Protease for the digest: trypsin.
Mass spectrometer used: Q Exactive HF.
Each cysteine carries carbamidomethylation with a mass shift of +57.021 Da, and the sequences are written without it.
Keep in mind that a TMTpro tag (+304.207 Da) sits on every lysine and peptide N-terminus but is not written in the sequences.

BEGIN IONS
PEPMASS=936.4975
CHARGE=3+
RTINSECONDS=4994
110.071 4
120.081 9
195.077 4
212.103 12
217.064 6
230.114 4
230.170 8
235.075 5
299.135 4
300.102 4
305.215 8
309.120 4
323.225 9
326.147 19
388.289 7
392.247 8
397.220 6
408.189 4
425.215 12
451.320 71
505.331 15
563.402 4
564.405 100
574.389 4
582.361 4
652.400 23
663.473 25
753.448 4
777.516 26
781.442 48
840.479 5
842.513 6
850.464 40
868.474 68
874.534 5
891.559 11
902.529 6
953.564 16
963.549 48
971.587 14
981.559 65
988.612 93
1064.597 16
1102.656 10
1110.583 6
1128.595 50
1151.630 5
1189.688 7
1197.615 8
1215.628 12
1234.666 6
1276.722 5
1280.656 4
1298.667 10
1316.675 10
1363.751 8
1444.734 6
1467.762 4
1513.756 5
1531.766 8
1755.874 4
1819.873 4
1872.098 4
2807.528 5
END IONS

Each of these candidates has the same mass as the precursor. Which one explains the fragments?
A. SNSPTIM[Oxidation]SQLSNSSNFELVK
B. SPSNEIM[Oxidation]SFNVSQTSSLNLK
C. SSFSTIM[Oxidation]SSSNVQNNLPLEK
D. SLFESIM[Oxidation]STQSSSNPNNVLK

Option: D; peptide: SLFESIM[Oxidation]STQSSSNPNNVLK.

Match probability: 99%
Ions assigned: {"120.081": "imm(F)", "212.103": "int NP", "217.064": "int M[Oxidation]S-H2O", "230.114": "int TQ", "235.075": "int M[Oxidation]S", "299.135": "int SNP", "305.215": "whole tag", "326.147": "int NPN", "392.247": "b1", "425.215": "int PNNV", "451.320": "y1", "505.331": "b2", "564.405": "y2", "652.400": "b3", "663.473": "y3", "753.448": "a4", "777.516": "y4", "781.442": "b4", "840.479": "a5", "850.464": "b5-H2O", "868.474": "b5", "874.534": "y5-NH3", "891.559": "y5", "953.564": "a6", "963.549": "b6-H2O", "971.587": "y6-NH3", "981.559": "b6", "988.612": "y6", "1064.597": "b7-CH4SO", "1102.656": "y7", "1110.583": "b7-H2O", "1128.595": "b7", "1151.630": "b8-CH4SO", "1189.688": "y8", "1197.615": "b8-H2O", "1215.628": "b8", "1276.722": "y9", "1298.667": "b9-H2O", "1316.675": "b9", "1363.751": "y10", "1444.734": "b10", "1467.762": "b11-CH4SO", "1513.756": "b11-H2O", "1531.766": "b11", "1755.874": "b14-CH4SO", "1819.873": "b14"}